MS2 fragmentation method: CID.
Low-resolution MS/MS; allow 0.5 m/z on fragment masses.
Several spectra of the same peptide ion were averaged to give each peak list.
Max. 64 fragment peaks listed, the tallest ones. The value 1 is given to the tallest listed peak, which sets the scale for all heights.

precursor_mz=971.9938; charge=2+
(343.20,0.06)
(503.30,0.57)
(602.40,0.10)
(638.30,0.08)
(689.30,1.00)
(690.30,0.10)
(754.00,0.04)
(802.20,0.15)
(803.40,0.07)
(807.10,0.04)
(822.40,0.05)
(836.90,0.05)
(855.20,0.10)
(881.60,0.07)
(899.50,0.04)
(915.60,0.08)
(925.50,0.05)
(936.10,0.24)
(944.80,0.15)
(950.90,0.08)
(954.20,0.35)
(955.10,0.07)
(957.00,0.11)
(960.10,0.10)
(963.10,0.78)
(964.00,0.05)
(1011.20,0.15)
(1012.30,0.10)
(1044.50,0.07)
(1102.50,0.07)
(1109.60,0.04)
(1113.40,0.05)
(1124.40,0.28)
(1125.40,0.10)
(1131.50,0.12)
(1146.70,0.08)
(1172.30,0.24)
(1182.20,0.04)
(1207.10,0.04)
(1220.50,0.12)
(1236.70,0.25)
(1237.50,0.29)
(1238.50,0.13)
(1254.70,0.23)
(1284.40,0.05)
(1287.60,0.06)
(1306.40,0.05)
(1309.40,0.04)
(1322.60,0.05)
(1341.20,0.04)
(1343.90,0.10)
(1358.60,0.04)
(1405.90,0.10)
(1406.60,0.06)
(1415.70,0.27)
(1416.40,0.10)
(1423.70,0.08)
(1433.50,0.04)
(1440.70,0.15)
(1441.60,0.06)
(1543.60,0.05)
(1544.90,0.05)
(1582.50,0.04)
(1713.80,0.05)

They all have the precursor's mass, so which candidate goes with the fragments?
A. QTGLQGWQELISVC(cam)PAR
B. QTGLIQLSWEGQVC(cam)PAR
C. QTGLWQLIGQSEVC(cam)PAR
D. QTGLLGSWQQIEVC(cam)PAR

Option A: QTGLQGWQELISVC(cam)PAR. Tally of matched b and y ions: 16 for A, 9 for B, 8 for C and 7 for D.

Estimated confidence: 99%
Fragment assignments: 343.20 = y3; 503.30 = y4; 602.40 = y5; 689.30 = y6; 690.30 = y6 iso1; 802.20 = y7; 881.60 = b8-H2O; 899.50 = b8; 915.60 = y8; 963.10 = p-H2O²⁺; 1044.50 = y9; 1124.40 = b10-NH3; 1125.40 = b10-NH3 iso1; 1172.30 = y10; 1236.70 = b11-H2O; 1237.50 = b11-NH3; 1238.50 = b11-NH3 iso1; 1254.70 = b11; 1358.60 = y11; 1415.70 = y12; 1423.70 = b13-NH3; 1440.70 = b13; 1441.60 = b13 iso1; 1543.60 = y13; 1713.80 = y15